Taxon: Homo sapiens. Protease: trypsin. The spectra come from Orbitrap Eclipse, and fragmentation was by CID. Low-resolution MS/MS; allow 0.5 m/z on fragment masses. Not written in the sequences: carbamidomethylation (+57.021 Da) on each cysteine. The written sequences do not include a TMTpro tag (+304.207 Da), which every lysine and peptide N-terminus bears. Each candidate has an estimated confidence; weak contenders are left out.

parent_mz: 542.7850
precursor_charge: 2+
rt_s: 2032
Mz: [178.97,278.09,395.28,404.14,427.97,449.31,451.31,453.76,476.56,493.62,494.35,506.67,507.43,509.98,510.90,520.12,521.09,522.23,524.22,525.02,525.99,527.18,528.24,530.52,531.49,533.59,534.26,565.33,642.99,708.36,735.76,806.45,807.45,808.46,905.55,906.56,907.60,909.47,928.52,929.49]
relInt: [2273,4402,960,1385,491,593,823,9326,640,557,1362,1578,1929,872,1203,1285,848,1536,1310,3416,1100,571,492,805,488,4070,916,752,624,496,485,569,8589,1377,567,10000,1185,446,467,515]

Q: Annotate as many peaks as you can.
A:
178.97 → y1
278.09 → y2
449.31 → b2
708.36 → b5
807.45 → b6
906.56 → b7
522.23 → a3
533.59 → p-18^2
808.46 → b6 13C
907.60 → b7 13C

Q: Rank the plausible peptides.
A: SGTASVVC
Probability: 95%

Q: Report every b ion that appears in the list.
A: b2, b5, b6 and b7.

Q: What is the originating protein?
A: Immunoglobulin kappa constant (IGKC, P01834), residues 20 to 27; it is shared, with other genes numbering 1.

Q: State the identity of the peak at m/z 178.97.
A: What appears at m/z 178.97 is y1, namely the last residue (C), charge 1+.